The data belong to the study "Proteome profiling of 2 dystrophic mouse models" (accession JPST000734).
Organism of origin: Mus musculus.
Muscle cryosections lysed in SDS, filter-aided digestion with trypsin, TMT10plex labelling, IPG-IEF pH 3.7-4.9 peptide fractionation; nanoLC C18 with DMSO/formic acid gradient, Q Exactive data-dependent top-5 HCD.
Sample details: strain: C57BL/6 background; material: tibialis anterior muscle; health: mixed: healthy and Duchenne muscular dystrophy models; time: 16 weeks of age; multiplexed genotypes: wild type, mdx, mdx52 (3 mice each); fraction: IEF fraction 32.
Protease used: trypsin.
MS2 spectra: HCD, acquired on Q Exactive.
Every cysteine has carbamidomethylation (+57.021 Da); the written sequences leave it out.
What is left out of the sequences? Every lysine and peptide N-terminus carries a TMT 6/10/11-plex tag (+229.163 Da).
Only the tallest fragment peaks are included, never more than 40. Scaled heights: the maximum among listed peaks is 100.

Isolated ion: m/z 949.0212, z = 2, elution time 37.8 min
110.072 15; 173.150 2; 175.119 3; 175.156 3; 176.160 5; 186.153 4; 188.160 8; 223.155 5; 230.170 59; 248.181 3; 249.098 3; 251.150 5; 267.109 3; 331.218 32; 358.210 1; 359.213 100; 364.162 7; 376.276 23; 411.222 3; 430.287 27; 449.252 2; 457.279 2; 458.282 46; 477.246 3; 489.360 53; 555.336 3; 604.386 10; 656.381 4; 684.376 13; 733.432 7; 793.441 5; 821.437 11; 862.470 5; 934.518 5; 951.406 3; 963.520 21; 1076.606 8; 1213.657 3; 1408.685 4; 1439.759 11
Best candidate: EVPEHITEEDLK
ID confidence: near certain
Elemental formula: C78[13C]8H139N17[15N]2O28 | Monoisotopic mass: 1896.0246 Da | Precursor mass error: +1.7 ppm | Matched intensity: 92% | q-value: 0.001 | Source protein: tRNA methyltransferase 10 homolog C (Trmt10c, Q3UFY8) | Position in protein: 102-113 | Organism: Mus musculus
Peak identities: 376.28 (y(1)); 489.36 (y(2)); 604.39 (y(3)); 733.43 (y(4)); 862.47 (y(5)); 963.52 (y(6)); 1076.61 (y(7)); 1213.66 (y(8)); 1439.76 (y(10)); 359.21 (b(1)); 458.28 (b(2)); 555.34 (b(3)); 684.38 (b(4)); 821.44 (b(5)); 934.52 (b(6)); 1408.69 (b(10)); 331.22 (a(1)); 430.29 (a(2)); 656.38 (a(4)); 793.44 (a(5)); 223.16 (internal-HI-CO); 249.10 (internal-EH-H2O); 251.15 (internal-HI); 267.11 (internal-EH); 364.16 (internal-PEH); 477.25 (internal-PEHI); 110.07 (Imm-H); 230.17 (cleaved tag)